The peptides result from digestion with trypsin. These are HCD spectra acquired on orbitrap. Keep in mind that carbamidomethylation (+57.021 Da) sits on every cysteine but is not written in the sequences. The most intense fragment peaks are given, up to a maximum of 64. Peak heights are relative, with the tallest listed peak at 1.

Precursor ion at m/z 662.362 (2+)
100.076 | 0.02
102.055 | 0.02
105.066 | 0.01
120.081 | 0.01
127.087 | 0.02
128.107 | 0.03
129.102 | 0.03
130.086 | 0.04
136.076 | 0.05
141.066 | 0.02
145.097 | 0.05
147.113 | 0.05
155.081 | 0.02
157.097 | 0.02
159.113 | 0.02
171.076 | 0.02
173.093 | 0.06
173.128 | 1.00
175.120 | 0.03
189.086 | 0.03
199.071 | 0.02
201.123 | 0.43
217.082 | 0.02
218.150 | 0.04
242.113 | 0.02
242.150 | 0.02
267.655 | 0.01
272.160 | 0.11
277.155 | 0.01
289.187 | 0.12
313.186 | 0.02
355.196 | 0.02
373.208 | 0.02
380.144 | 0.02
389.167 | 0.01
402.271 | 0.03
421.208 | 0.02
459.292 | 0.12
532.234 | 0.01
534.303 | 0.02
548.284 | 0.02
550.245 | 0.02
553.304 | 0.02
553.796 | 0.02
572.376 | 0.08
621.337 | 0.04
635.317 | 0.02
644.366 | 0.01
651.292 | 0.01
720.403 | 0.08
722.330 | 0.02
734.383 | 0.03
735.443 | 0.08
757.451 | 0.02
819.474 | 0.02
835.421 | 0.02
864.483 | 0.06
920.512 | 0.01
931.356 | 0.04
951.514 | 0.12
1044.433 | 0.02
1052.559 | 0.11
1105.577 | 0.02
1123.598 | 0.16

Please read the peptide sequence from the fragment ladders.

Precursor m/z = 662.362, charge = 2+, neutral mass = 1322.709 Da.

y series, read from the C-terminus, starting from water plus a proton (19.018):
y1 147.113: +128.095 = K
y2 218.150: +71.037 = A
y3 289.187: +71.037 = A
y4 402.271: +113.084 = L/I
y5 459.292: +57.021 = G
y6 572.376: +113.084 = L/I
y7 735.443: +163.067 = Y
y8 864.483: +129.040 = E
y9 951.514: +87.031 = S
y10 1052.559: +101.045 = T
y11 1123.598: +71.039 = A
Delta mass, final y ion to intact peptide (MH+): 200.12 = a gap, perhaps L/I + S, or T + V

b series | from N-terminus | start H+ (1.007):
b2 201.123: +200.116 = a gap, perhaps L/I + S, or T + V
b3 272.160: +71.037 = A
b4 373.208: +101.048 = T

Result: {200.116}ATSEYLGLAAK, incomplete where a mass is shown. Any L could be I.

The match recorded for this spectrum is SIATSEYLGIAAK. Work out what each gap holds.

200.116 = SI (calculated 200.116)
Peptide mass: 1322.708 Da (calculated).

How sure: very high, 99%
Peak labels: 102.06 (imm E); 129.10 (y1-18); 130.09 (y1-17); 136.08 (imm Y); 145.10 (AT-28 internal); 147.11 (y1); 155.08 (AT-18 internal); 171.08 (TS-18 internal); 173.09 (AT internal); 173.13 (a2); 189.09 (TS internal); 199.07 (SE-18 internal); 201.12 (b2); 217.08 (SE internal); 218.15 (y2); 242.15 (GIA internal); 272.16 (b3); 277.16 (YL internal); 289.19 (y3); 313.19 (GIAA internal); 355.20 (b4-18); 373.21 (b4); 380.14 (SEY internal); 389.17 (ATSE internal); 402.27 (y4); 459.29 (y5); 572.38 (y6); 735.44 (y7); 864.48 (y8); 951.51 (y9); 1052.56 (y10); 1123.60 (y11)